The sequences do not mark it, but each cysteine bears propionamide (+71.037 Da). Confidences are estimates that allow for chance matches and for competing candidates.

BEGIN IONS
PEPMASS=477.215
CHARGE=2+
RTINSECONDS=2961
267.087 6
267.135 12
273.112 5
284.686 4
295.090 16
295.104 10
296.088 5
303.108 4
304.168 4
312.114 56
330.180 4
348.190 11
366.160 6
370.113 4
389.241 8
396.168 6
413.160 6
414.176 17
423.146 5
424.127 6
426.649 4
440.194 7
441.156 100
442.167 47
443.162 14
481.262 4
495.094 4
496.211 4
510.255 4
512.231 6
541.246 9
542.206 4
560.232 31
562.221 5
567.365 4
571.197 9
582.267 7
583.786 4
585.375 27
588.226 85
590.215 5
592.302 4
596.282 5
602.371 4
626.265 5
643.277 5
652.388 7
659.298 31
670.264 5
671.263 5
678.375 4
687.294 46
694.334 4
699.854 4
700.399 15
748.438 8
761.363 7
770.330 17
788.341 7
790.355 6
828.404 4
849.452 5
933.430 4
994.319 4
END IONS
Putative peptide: CHEFVTF
Confidence in the match: very strong, 98%
Mods: only the fixed ones
Elemental formula: C44H60N10O12S
Bond coverage: 5 of 6
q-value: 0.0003
Observed mass: 952.415 Da
Termini: one end was not made by the enzyme
Assigned peaks: 267.135 [y2], 312.114 [b2], 348.190 [y3-H2O], 396.168 [internal-HEF-H2O], 413.160 [a3], 414.176 [internal-HEF], 423.146 [b3-H2O], 441.156 [b3], 560.232 [a4], 588.226 [b4], 659.298 [a5], 687.294 [b5], 761.363 [y6-H2O], 770.330 [b6-H2O], 788.341 [b6]

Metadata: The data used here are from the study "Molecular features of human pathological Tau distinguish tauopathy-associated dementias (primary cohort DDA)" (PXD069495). Taxon: Homo sapiens. Sample details: material: cerebral cortex; clinical group: chronic traumatic encephalopathy; extract: sarkosyl-insoluble fraction. Proteolytic enzyme: trypsin. Tandem mass spectra were obtained on timsTOF Pro.